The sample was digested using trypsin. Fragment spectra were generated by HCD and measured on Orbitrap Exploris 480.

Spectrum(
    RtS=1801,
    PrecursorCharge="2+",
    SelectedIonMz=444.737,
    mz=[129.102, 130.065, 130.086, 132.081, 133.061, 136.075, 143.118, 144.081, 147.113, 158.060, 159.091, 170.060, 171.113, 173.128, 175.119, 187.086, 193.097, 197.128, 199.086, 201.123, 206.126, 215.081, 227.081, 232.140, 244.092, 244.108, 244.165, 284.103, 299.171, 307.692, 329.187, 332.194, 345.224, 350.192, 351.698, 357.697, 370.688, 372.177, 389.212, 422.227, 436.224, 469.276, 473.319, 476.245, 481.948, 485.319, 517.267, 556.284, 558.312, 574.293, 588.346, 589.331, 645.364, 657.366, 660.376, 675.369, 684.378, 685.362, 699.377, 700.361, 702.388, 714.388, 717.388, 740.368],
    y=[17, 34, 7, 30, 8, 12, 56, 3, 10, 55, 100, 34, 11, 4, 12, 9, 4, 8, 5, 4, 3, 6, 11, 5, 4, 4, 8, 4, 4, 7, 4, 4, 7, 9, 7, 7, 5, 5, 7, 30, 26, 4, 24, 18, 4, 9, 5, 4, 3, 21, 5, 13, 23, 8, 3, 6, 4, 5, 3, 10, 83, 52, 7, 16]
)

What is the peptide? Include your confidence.
- WGGDGLRK 0.99

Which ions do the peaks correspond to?
y1: 147.113
y4: 473.319
y5: 588.346
y6: 645.364
y7: 702.388
y7(2+): 351.698
b2: 244.108
y1-H2O: 129.102
y1-NH3: 130.086
y7-H2O: 684.378
y7-NH3: 685.362
prec-NH3(2+): 436.224
imm(W): 159.091

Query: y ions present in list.
y1, y4, y5, y6 and y7.

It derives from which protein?
Sucrose-phosphate synthase (Mp_3g02650, A0AAF6AWS0), residues 922 to 929 (not unique: other genes encoding it, 1).